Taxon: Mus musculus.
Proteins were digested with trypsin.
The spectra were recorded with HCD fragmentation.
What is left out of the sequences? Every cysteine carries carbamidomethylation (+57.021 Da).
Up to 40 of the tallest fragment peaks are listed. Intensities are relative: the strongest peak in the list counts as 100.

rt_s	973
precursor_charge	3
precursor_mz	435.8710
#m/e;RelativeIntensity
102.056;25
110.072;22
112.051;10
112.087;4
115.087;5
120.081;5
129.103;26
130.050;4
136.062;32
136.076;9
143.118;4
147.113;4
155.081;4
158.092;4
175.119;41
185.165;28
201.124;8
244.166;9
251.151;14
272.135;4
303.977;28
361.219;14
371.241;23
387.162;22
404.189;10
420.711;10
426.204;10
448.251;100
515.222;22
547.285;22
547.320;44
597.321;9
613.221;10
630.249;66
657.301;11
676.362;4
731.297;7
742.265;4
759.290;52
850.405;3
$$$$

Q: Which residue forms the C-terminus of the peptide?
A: Arginine (R)

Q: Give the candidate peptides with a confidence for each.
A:
  RDDQDEVSSVR (90%)

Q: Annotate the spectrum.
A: 102.056 E immonium | 112.087 R-17 immonium | 158.092 y1-17 | 175.119 y1 | 272.135 b2 | 361.219 y3 | 387.162 b3 | 448.251 y4 | 515.222 b4 | 547.320 y5 | 613.221 b5-17 | 630.249 b5 | 676.362 y6 | 731.297 a6 | 742.265 b6-17 | 759.290 b6